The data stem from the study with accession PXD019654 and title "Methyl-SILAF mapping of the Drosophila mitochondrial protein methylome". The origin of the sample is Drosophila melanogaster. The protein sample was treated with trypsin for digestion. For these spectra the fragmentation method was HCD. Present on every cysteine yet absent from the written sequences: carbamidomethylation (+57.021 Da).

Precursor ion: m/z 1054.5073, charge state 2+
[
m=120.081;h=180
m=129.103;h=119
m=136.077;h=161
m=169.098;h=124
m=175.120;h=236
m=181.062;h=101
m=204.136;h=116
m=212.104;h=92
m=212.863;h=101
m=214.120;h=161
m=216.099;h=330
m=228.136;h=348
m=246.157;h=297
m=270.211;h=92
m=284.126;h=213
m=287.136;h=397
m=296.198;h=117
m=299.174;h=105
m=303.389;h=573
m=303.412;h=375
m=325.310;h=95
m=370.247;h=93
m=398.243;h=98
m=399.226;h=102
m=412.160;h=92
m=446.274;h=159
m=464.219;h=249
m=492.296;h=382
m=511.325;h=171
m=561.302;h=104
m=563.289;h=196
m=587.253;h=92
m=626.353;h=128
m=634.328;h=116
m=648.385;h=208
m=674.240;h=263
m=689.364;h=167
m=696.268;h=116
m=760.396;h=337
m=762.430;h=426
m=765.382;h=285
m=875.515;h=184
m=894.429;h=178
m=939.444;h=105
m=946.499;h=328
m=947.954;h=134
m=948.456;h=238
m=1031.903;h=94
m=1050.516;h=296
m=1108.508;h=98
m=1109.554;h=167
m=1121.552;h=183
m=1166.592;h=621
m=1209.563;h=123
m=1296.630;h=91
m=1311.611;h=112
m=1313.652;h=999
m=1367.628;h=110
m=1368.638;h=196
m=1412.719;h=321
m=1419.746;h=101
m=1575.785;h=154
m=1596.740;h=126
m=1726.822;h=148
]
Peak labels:
m/z 175.120: y1 +R
m/z 246.157: y2 +A
m/z 446.274: y4 +IS
m/z 561.302: y5 +D
m/z 689.364: y6 +Q
m/z 760.396: y7 +A
m/z 946.499: y9 +SV
m/z 1109.554: y10 +Y
m/z 1166.592: y11 +G
m/z 1313.652: y12 +F
m/z 1412.719: y13 +V
m/z 1575.785: y14 +Y
m/z 216.099: b2 +SQ
m/z 287.136: b3 +A
m/z 696.268: b6 +MDY
m/z 1296.630: y12-17
m/z 299.174: internal VAQ
m/z 120.081: F immonium
m/z 136.077: Y immonium
Peptide call: SQAMDYVFGYSVAQDISAR, fairly confident, 90%
Molecular formula: C92H138N24O31S; Calculated monoisotopic mass: 2106.9681 Da; Precursor mass error: +15.2 ppm; Explained intensity: 40%; Backbone bonds with an ion: 14 of 18; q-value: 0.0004; Organism: Drosophila melanogaster; Observed mass: 2107.000 Da; Order not shown by the fragments: S1-Q2, M4-D5, S11-V12, I16-S17